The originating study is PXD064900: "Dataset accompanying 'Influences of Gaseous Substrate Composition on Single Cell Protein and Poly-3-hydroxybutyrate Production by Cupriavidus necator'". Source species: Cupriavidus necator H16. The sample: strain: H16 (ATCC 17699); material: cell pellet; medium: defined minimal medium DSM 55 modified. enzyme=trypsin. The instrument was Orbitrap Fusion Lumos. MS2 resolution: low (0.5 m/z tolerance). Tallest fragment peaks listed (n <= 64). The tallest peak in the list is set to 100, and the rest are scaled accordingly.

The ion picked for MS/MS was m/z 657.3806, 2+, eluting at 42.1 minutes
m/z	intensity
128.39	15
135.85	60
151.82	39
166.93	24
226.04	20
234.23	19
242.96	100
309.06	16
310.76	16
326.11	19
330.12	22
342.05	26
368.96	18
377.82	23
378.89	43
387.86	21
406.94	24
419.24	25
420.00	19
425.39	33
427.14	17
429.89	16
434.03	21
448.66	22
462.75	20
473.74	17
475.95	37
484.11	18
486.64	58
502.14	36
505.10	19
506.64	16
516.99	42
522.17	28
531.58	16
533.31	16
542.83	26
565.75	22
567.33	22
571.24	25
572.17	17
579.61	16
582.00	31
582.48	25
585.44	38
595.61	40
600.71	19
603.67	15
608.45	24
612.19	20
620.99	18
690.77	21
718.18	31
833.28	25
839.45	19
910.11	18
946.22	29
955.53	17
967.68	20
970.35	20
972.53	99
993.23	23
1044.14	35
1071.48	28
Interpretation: NGAVAAQKVGALSK
Confidence in the match: 99%
Molecular formula: C56H100N18O18
Calculated monoisotopic mass: 1312.7463 Da
Precursor mass error: +0.3 ppm
Share of listed intensity explained: 25%
Backbone bonds with an ion: 6 of 13
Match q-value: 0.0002
Source protein: Thioredoxin (trxA, Q0K932)
Location: 84-97
Organism: Cupriavidus necator
Marked peaks:
b3-NH3 226.04
y2 234.23
b3 242.96
y3-NH3 330.12
b4 342.05
b6 484.11
y10++ 486.64
b7 612.19
b9 839.45
y10 972.53
y11 1071.48